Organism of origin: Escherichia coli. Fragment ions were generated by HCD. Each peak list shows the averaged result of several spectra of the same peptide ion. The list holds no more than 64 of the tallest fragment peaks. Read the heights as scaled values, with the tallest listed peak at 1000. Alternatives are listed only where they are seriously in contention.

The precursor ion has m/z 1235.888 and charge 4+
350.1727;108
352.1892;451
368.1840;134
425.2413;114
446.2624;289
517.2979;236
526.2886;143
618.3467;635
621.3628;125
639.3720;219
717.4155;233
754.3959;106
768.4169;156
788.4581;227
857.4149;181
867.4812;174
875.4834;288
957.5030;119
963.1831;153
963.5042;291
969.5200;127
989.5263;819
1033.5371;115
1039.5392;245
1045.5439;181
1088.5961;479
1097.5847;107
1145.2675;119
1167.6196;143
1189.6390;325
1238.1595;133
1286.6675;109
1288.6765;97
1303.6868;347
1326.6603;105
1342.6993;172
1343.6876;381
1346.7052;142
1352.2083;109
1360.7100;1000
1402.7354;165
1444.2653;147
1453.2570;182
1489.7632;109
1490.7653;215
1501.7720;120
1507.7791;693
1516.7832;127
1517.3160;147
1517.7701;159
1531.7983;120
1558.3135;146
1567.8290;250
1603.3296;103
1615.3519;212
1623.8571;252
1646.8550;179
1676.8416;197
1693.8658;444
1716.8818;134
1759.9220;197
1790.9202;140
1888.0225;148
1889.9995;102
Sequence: LDPVTLEVTQAIHNDLKPFGATIN[+0.9840]NTTQTLWFGNTVNSAVTAIDAK [0.50]; else LDPVTLEVTQAIHNDLKPFGATINN[+0.9840]TTQTLWFGNTVNSAVTAIDAK [0.45]
The peaks do not settle the modification site.
From protein: Uncharacterized protein YncE (yncE, P76116) | Species: Escherichia coli
Matched peaks (best match): 1360.7100 y14, 989.5263 y10, 1507.7791 y15, 618.3467 y6, 1088.5961 y11, 1693.8658 y16, 1343.6876 y14-NH3, 1303.6868 y13, 1189.6390 y12, 446.2624 y4, 875.4834 y9, 1567.8290 b29++, 517.2979 y5, 717.4155 y7, 788.4581 y8, 639.3720 b6, 1490.7653 y15-NH3, 1615.3519 b30-H2O++, 1676.8416 y16-NH3, 1759.9220 b16, 1453.2570 b27++, 1045.5439 b29+++, 1646.8550 b15, 867.4812 b8, 1342.6993 y14-H2O, 1402.7354 b26++, 768.4169 b7, 1888.0225 b17, 1444.2653 b27-H2O++, 526.2886 b5, 1167.6196 b11, 1790.9202 b32++, 621.3628 b6-H2O, 1531.7983 b14, 1145.2675 b31+++, 425.2413 b4, 1352.2083 b25++, 1286.6675 y13-NH3, 1489.7632 y15-H2O, 754.3959 y15++, 1889.9995 y18-H2O